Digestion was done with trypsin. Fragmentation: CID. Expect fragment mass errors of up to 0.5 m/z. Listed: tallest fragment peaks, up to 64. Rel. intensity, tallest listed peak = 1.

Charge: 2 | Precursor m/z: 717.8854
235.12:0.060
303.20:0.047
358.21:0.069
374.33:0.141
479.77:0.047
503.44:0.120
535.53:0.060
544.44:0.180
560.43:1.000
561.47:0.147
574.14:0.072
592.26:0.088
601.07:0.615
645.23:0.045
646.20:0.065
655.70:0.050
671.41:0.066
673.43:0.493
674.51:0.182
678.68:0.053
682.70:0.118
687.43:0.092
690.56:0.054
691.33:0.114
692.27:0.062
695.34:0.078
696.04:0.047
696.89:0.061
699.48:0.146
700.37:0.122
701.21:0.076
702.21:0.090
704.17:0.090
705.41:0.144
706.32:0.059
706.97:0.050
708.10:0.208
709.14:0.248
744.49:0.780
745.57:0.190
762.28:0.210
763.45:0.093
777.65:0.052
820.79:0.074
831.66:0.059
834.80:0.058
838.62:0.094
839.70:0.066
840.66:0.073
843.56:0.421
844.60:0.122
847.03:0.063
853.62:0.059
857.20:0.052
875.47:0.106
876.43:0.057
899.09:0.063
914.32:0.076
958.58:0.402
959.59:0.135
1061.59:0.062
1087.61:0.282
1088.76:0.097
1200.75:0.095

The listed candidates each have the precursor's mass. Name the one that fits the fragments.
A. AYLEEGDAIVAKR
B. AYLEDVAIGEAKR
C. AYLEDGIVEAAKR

The answer is B.

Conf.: 99%
Ion assignments:
* 303.20 = y2
* 374.33 = y3
* 503.44 = y4
* 560.43 = y5
* 673.43 = y6
* 744.49 = y7
* 843.56 = y8
* 958.58 = y9
* 479.77 = y9(2+)
* 1087.61 = y10
* 544.44 = y10(2+)
* 1200.75 = y11
* 601.07 = y11(2+)
* 682.70 = y12(2+)
* 235.12 = b2
* 592.26 = b5
* 691.33 = b6
* 762.28 = b7
* 875.47 = b8
* 1061.59 = b10
* 709.14 = p-H2O(2+)
* 561.47 = y5 M+1
* 674.51 = y6 M+1
* 692.27 = b6 M+1
* 745.57 = y7 M+1
* 763.45 = b7 M+1
* 844.60 = y8 M+1
* 876.43 = b8 M+1
* 959.59 = y9 M+1
* 1088.76 = y10 M+1